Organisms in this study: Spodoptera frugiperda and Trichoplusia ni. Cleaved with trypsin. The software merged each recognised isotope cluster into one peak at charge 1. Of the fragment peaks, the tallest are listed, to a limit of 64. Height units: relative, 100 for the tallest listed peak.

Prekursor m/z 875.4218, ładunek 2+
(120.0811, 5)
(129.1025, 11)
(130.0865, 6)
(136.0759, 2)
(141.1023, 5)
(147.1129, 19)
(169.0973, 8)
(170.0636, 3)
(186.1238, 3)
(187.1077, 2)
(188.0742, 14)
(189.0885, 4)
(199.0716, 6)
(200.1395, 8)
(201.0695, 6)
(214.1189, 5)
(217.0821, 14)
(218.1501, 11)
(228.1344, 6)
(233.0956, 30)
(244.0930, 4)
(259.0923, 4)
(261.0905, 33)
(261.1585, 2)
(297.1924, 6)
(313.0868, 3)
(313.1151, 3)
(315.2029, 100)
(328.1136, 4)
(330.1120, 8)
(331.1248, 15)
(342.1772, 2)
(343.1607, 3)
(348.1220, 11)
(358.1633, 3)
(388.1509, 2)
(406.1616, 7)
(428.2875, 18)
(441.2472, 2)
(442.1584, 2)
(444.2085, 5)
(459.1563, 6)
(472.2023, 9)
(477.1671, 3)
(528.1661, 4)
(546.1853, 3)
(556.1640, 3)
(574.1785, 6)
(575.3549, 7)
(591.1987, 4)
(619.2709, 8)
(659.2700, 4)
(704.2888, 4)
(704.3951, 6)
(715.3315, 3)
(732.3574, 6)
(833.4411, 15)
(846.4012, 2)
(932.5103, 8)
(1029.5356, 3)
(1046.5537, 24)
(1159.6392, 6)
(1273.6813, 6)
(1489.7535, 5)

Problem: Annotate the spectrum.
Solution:
147.11 → y1+ +K
218.15 → y2+ +A
315.20 → y3+ +P
428.29 → y4+ +L
575.35 → y5+ +F
704.40 → y6+ +E
833.44 → y7+ +E
932.51 → y8+ +V
1046.55 → y9+ +N
1159.64 → y10+ +I
1273.68 → y11+ +N
1489.75 → y13+ +SE
261.09 → b2+ +ME
348.12 → b3+ +S
477.17 → b4+ +E
704.29 → b6+ +NI
129.10 → y1-H2O+
130.09 → y1-NH3+
200.14 → y2-H2O+
297.19 → y3-H2O+
1029.54 → y9-NH3+
330.11 → b3-H2O+
459.16 → b4-H2O+
574.18 → b5-NH3+
233.10 → a2+
141.10 → internal PA-CO
169.10 → internal PA
186.12 → internal NV-CO
189.09 → internal ES-CO
199.07 → internal ES-H2O
214.12 → internal NV
217.08 → internal ES
228.13 → internal NI
244.09 → internal EN
259.09 → internal EE
261.16 → internal FL
313.12 → internal SEN-H2O
331.12 → internal SEN
342.18 → internal NIN
343.16 → internal NVE
358.16 → internal VEE
388.15 → internal EEF-H2O
406.16 → internal EEF
441.25 → internal NINV
444.21 → internal SENI
472.20 → internal NVEE
120.08 → imm F

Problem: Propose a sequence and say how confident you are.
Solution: MESENINVEEFLPAK
Chance of being right: 99%
Runners-up: none found